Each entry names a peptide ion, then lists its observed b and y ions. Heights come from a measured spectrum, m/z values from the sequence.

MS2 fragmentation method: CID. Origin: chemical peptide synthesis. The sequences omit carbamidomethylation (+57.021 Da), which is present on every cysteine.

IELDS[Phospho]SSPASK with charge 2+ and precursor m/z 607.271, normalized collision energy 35
234.145: 4% y2
243.134: 56% b2
245.137: 4% y5(2+)
288.653: 3% y6(2+)
305.182: 2% y3
356.218: 9% b3
372.152: 2% y7(2+)
402.235: 21% y4
471.245: 21% b4
486.208: 29% y9(2+)
489.267: 11% y5
550.729: 14% y10(2+)
576.299: 4% y6
638.243: 1% b5
725.275: 2% b6
743.297: 13% y7
812.307: 5% b7
858.324: 41% y8
909.360: 3% b8
971.408: 100% y9
980.397: 4% b9
1067.429: 2% b10
1100.451: 1% y10

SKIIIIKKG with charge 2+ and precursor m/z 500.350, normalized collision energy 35
204.134: 13% y2
216.134: 40% b2
223.160: 2% y4(2+)
279.702: 1% y5(2+)
329.218: 40% b3
332.229: 17% y3
334.739: 2% b6(2+)
392.786: 9% y7(2+)
442.302: 32% b4
445.313: 25% y4
456.834: 19% y8(2+)
462.834: 64% b8(2+)
555.386: 23% b5
558.397: 41% y5
668.471: 29% b6
671.481: 92% y6
784.565: 100% y7
796.565: 22% b7

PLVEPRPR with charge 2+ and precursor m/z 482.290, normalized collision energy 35
175.119: 16% y1
211.144: 26% b2
263.166: 26% y4(2+)
272.172: 11% y2
310.213: 16% b3
327.688: 1% y5(2+)
346.708: 1% b6(2+)
377.222: 24% y6(2+)
395.235: 1% b7(2+)
428.273: 1% y3
433.764: 17% y7(2+)
439.255: 53% b4
525.326: 100% y4
654.368: 17% y5
692.409: 10% b6
753.437: 22% y6
789.462: 11% b7
866.521: 4% y7

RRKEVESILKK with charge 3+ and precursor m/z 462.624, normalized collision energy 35
147.113: 3% y1
221.156: 1% b3(2+)
399.733: 3% b6(2+)
441.304: 1% b3
443.249: 3% b7(2+)
499.791: 6% b8(2+)
556.333: 21% b9(2+)
620.380: 100% b10(2+)

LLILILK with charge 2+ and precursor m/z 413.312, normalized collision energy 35
147.113: 1% y1
227.175: 31% b2
260.197: 2% y2
300.228: 2% y5(2+)
340.259: 4% b3
373.281: 3% y3
453.344: 2% b4
486.365: 10% y4
566.428: 2% b5
599.449: 100% y5
679.512: 2% b6
712.533: 7% y6

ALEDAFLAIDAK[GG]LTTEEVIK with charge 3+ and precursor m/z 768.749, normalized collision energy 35
244.658: 1% y4(2+)
260.197: 2% y2
314.171: 6% b3
359.265: 3% y3
359.703: 2% y6(2+)
410.227: 3% y7(2+)
429.198: 9% b4
466.769: 1% y8(2+)
488.308: 8% y4
500.235: 10% b5
587.838: 8% y9(2+)
617.350: 7% y5
623.356: 11% y10(2+)
647.304: 20% b6
680.870: 21% y11(2+)
686.859: 9% b12(2+)
718.398: 17% y6
737.412: 41% y12(2+)
743.401: 8% b13(2+)
760.388: 10% b7
772.930: 6% y13(2+)
819.446: 26% y7
829.472: 72% y14(2+)
831.425: 17% b8
844.449: 18% b15(2+)
903.006: 36% y15(2+)
908.970: 3% b16(2+)
932.530: 25% y8
938.525: 17% y16(2+)
944.509: 8% b9
973.491: 2% b17(2+)
996.038: 100% y17(2+)
1023.026: 5% b18(2+)
1059.536: 4% b10
1060.560: 77% y18(2+)
1079.568: 6% b19(2+)
1117.102: 2% y19(2+)
1130.573: 2% b11
1174.668: 2% y9
1245.705: 3% y10
1360.732: 2% y11
1372.711: 1% b12

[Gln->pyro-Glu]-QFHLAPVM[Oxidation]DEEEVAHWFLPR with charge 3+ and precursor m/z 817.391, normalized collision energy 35
272.172: 3% y2
385.256: 3% y3
396.167: 27% b3
428.235: 2% y6(2+)
509.251: 27% b4
513.288: 1% y8(2+)
532.324: 7% y4
577.809: 2% y9(2+)
580.288: 32% b5
642.330: 2% y10(2+)
648.782: 1% b11(2+)
706.852: 2% y11(2+)
713.303: 1% b12(2+)
718.404: 15% y5
764.365: 3% y12(2+)
776.409: 3% b7
798.356: 7% b14(2+)
837.883: 4% y13(2+)
855.462: 10% y6
866.885: 3% b15(2+)
887.417: 2% y14(2+)
923.444: 2% b8
926.500: 9% y7
935.943: 100% y15(2+)
959.925: 2% b16(2+)
971.462: 54% y16(2+)
1025.568: 5% y8
1028.004: 15% y17(2+)
1033.459: 5% b17(2+)
1038.471: 2% b9
1090.001: 7% b18(2+)
1154.611: 3% y9
1167.514: 2% b10
1296.557: 1% b11
1412.696: 1% y11
1425.599: 2% b12
1595.705: 2% b14

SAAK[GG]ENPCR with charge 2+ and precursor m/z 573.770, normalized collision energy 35
175.119: 4% y1
230.114: 2% b3
335.150: 5% y2
432.202: 61% y3
459.217: 40% y6(2+)
472.251: 25% b4
486.714: 3% b8(2+)
494.735: 100% y7(2+)
530.254: 5% y8(2+)
546.245: 49% y4
601.294: 16% b5
675.288: 53% y5
715.337: 28% b6
812.390: 3% b7
917.426: 9% y6
972.420: 10% b8
988.463: 5% y7

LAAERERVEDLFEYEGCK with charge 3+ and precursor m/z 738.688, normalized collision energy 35
247.107: 2% y4(2+)
271.158: 1% b5(2+)
307.143: 5% y2
328.639: 3% y5(2+)
364.165: 18% y3
385.208: 2% b4
393.160: 4% y6(2+)
413.730: 6% b7(2+)
463.264: 3% b8(2+)
493.208: 6% y4
523.237: 2% y8(2+)
527.786: 14% b9(2+)
541.309: 5% b5
580.750: 2% y9(2+)
585.299: 100% b10(2+)
641.841: 10% b11(2+)
645.271: 6% y10(2+)
656.271: 19% y5
670.352: 7% b6
694.806: 8% y11(2+)
715.375: 17% b12(2+)
772.856: 5% y12(2+)
779.897: 53% b13(2+)
785.313: 8% y6
826.453: 1% b7
837.377: 6% y13(2+)
861.428: 24% b14(2+)
915.428: 5% y14(2+)
925.950: 82% b15(2+)
932.382: 10% y7
954.460: 44% b16(2+)
979.949: 1% y15(2+)
1015.468: 4% y16(2+)
1034.476: 30% b17(2+)
1045.466: 38% y8
1050.986: 1% y17(2+)
1054.564: 2% b9
1160.493: 5% y9
1169.591: 4% b10

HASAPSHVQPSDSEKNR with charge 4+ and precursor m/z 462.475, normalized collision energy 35
175.119: 1% y1
209.103: 3% b2
232.616: 1% b5(2+)
276.132: 1% b6(2+)
279.135: 1% y7(3+)
289.162: 5% y2
296.135: 11% b3
317.169: 51% y5(2+)
344.662: 27% b7(2+)
367.172: 9% b4
374.683: 4% y6(2+)
387.195: 3% y10(3+)
394.196: 10% b8(2+)
405.523: 2% b12(3+)
417.257: 13% y3
418.199: 8% y7(2+)
432.881: 13% y11(3+)
434.534: 4% b13(3+)
466.725: 7% y8(2+)
494.243: 100% y13(3+)
517.922: 44% y14(3+)
520.246: 1% b15(3+)
530.755: 5% y9(2+)
546.299: 4% y4
546.933: 2% y15(3+)
550.268: 2% b11(2+)
551.257: 3% b6
558.261: 3% b16(3+)
580.289: 23% y10(2+)
607.781: 26% b12(2+)
633.331: 3% y5
648.818: 7% y11(2+)
651.297: 3% b13(2+)
688.316: 4% b7
692.334: 4% y12(2+)
715.818: 2% b14(2+)
740.861: 10% y13(2+)
748.358: 3% y6
787.385: 1% b8
835.390: 2% y7
915.443: 3% b9
932.443: 4% y8

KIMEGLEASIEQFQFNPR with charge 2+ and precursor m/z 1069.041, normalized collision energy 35
373.227: 2% b3
386.215: 10% y3
502.269: 8% b4
533.283: 21% y4
559.291: 2% b5
589.801: 1% y9(2+)
661.342: 29% y5
672.375: 17% b6
738.874: 1% b13(2+)
801.417: 34% b7
802.903: 44% b14(2+)
808.410: 40% y6
818.410: 1% y14(2+)
872.455: 33% b8
933.459: 2% b16(2+)
936.469: 63% y7
948.451: 7% y16(2+)
959.487: 18% b9
981.985: 1% b17(2+)
1004.993: 5% y17(2+)
1065.511: 2% y8
1072.571: 3% b10
1178.595: 44% y9
1201.613: 26% b11
1265.627: 100% y10
1329.672: 19% b12
1336.664: 98% y11
1465.707: 65% y12
1476.740: 19% b13
1578.791: 13% y13
1604.799: 15% b14
1635.812: 46% y14
1751.867: 17% b15
1764.855: 17% y15
1865.910: 23% b16
1895.896: 10% y16
1962.963: 2% b17

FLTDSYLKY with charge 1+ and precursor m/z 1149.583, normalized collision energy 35
362.207: 6% b3
423.260: 10% y3
477.234: 29% b4
564.266: 10% b5
586.324: 17% y4
673.356: 55% y5
727.330: 67% b6
788.383: 14% y6
840.414: 100% b7
889.430: 31% y7
968.509: 33% b8
1002.514: 4% y8

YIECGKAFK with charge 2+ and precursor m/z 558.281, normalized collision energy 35
275.671: 5% y5(2+)
277.155: 19% b2
294.181: 5% y2
365.218: 7% y3
406.197: 5% b3
411.694: 6% b7(2+)
420.208: 12% y7(2+)
476.750: 20% y8(2+)
485.229: 1% b8(2+)
493.313: 3% y4
550.335: 33% y5
566.228: 2% b4
710.365: 28% y6
751.344: 4% b6
822.381: 10% b7
839.408: 100% y7
952.492: 4% y8
969.450: 13% b8

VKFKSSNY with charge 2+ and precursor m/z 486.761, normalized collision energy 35
182.081: 4% y1
228.171: 17% b2
296.124: 3% y2
375.239: 7% b3
383.156: 3% y3
396.224: 12% b7(2+)
437.227: 25% y7(2+)
470.188: 5% y4
503.334: 5% b4
598.283: 10% y5
677.398: 2% b6
745.352: 100% y6
791.441: 7% b7
873.446: 2% y7